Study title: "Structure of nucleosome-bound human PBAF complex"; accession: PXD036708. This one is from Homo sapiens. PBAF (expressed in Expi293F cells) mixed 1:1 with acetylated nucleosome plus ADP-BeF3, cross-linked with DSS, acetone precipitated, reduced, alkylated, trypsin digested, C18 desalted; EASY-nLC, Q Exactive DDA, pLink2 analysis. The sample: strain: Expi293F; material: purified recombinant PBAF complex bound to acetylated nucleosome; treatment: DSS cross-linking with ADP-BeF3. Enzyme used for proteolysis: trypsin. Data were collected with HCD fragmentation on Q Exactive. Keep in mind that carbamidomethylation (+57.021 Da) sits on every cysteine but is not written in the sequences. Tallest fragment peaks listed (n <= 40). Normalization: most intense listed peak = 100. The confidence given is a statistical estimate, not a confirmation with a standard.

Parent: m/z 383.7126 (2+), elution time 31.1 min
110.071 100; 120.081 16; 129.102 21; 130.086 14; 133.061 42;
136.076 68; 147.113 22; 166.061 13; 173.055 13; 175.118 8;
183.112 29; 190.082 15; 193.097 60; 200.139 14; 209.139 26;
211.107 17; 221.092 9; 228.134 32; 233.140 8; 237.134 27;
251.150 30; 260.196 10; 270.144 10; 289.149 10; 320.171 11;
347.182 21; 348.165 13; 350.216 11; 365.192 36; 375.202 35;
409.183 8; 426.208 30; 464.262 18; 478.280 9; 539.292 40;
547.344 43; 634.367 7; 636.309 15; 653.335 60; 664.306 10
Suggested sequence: LNIHVGN 99%
Mods: none; Monoisotopic mass: 765.4133 Da; Bonds covered: 6 of 6; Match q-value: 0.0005; Taxon: Homo sapiens; Neutral mass: 765.411 Da; Stretches of unproven order: none
Peak identities: 110.07 = imm. H | 653.34 = y6 | 133.06 = y1 | 539.29 = y5 | 365.19 = internal NIH | 375.20 = prec-NH3^2+ | 228.13 = b2 | 426.21 = y4 | 251.15 = internal IH | 237.13 = internal HV | 209.14 = internal HV-CO | 464.26 = internal NIHV | 211.11 = b2-NH3 | 636.31 = y6-NH3 | 190.08 = y2 | 200.14 = a2 | 173.06 = y2-NH3 | 350.22 = internal IHV | 289.15 = y3 | 478.28 = b4 | 409.18 = y4-NH3 | 634.37 = b6